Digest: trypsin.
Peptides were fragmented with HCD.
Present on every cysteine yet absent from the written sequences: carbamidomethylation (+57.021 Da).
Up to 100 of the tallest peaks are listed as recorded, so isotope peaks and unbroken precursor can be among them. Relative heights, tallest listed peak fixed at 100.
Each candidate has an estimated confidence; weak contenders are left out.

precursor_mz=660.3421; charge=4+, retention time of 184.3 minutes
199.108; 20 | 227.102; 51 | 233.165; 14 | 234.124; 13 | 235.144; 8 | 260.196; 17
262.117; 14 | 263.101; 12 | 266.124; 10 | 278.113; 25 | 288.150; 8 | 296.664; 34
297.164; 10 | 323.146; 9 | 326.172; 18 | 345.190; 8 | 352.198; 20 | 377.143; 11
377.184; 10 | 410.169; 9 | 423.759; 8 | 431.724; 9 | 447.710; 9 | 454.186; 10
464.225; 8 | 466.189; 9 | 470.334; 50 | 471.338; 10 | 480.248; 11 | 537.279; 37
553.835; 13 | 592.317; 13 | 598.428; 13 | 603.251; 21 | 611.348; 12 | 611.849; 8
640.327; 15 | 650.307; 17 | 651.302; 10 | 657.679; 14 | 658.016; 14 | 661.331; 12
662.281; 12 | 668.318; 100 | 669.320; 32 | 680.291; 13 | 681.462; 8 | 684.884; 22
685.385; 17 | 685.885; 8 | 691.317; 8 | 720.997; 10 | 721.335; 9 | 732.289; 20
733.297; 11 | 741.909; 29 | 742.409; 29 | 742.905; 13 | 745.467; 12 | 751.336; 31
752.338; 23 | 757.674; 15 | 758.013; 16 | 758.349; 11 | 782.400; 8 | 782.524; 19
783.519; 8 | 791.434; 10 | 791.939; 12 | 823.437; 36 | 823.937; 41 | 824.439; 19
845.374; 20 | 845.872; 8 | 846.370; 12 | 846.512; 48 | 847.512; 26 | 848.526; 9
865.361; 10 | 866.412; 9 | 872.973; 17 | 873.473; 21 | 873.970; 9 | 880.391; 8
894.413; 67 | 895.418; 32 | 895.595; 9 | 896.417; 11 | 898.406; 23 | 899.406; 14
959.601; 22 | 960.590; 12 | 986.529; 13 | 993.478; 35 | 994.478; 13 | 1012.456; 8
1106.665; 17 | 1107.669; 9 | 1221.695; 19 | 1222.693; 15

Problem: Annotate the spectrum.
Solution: 260.196 [y2 +LK]; 470.334 [y4 +PI]; 598.428 [y5 +K]; 745.467 [y6 +M[Oxidation]]; 846.512 [y7 +T]; 423.759 [y7^2]; 959.601 [y8 +I]; 1106.665 [y9 +F]; 553.835 [y9^2]; 1221.695 [y10 +D]; 611.348 [y10^2]; 684.884 [y11^2 +F]; 741.909 [y12^2 +N]; 823.437 [y13^2 +Y]; 872.973 [y14^2 +V]; 657.679 [y16^3 +PE]; 352.198 [b3 +TLH]; 537.279 [b5 +QG]; 668.318 [b6 +M]; 894.413 [b8 +PE]; 447.710 [b8^2]; 993.478 [b9 +V]; 681.462 [y6-CH4SO]; 895.595 [y8-CH4SO]; 791.434 [y13-CH4SO^2]; 650.307 [b6-H2O]; 1012.456 [b17-NH3^2]; 640.327 [a6]; 199.108 [internal PE-CO]; 227.102 [internal PE]; 234.124 [internal NF-CO]; 262.117 [internal NF]; 263.101 [internal FD]; 266.124 [internal HQ]; 278.113 [internal YN]; 323.146 [internal HQG]; 326.172 [internal PEV]; 377.143 [internal NFD]; 377.184 [internal VYN]; 410.169 [internal FDF]; 454.186 [internal HQGM]; 471.338 [y4 13C]; 611.849 [y10^2 13C]; 658.016 [y16^3 13C]; 669.320 [b6 13C]; 685.385 [y11^2 13C]; 685.885 [y11^2 13C2]; 742.409 [y12^2 13C]; 742.905 [y12^2 13C2]; 791.939 [y13-CH4SO^2 13C]; 823.937 [y13^2 13C]; 824.439 [y13^2 13C2]; 847.512 [y7 13C]; 873.473 [y14^2 13C]; 873.970 [y14^2 13C2]; 895.418 [b8 13C]; 896.417 [b8 13C2]; 994.478 [b9 13C]; 1107.669 [y9 13C]; 1222.693 [y10 13C]

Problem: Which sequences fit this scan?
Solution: TLHQGMPEVYNFDFITM[Oxidation]KPILK, firm

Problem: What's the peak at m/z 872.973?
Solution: For m/z 872.973, the assignment is y14^2: the last 14 residues (VYNFDFITMKPILK), charge 2+.